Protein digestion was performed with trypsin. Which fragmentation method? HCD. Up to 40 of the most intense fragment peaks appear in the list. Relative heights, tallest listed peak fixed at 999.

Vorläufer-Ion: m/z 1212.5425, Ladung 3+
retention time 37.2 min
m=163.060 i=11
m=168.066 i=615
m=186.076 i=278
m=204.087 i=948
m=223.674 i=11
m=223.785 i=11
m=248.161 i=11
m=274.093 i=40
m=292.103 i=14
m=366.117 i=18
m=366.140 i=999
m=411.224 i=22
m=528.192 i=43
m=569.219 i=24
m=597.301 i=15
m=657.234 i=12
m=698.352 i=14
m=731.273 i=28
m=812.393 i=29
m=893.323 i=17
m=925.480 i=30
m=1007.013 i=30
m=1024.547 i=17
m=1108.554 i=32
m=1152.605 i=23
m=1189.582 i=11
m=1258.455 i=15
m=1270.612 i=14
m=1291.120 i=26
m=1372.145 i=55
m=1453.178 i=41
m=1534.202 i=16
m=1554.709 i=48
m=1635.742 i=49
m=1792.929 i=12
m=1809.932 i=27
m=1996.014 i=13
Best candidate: LNDTTLQVLNTWYTK, glycosylated (about 1826 Da of glycan, composition uncertain) - 90%
Measured neutral mass: 3634.606 Da
Identified fragments: 168.066 -> HexNAc-2H2O oxonium, 186.076 -> HexNAc-H2O oxonium, 204.087 -> HexNAc oxonium, 248.161 -> y2, 366.140 -> HexHexNAc oxonium, 411.224 -> y3, 528.192 -> Hex2HexNAc oxonium, 597.301 -> y4, 698.352 -> y5, 812.393 -> y6, 925.480 -> y7, 1007.013 -> Y1++, 1024.547 -> y8, 1108.554 -> Y2++, 1152.605 -> y9, 1189.582 -> Y3++, 1270.612 -> Y4++, 1809.932 -> Y0